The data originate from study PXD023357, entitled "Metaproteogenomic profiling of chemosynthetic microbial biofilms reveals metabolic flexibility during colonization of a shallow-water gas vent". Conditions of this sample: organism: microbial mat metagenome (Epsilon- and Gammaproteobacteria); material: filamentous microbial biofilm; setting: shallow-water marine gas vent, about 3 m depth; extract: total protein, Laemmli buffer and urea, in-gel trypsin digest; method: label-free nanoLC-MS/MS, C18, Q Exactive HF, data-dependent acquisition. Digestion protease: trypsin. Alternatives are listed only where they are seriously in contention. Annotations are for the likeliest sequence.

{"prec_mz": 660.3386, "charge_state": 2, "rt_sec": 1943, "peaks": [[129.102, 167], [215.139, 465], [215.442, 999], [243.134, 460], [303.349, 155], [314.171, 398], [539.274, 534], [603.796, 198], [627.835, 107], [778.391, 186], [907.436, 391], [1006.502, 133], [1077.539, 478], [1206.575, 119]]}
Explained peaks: y7 778.391 | y8 907.436 | y9 1006.502 | y10 1077.539 | y10++ 539.274 | y11 1206.575 | y11++ 603.796 | b2 243.134 | b3 314.171 | y1-H2O 129.102 | a2 215.139
Shortlist:
* IEAVQ[Deamidated]KEGETSK - 90%
Calculated monoisotopic mass: 1318.6616 Da | Bonds covered: 5 of 11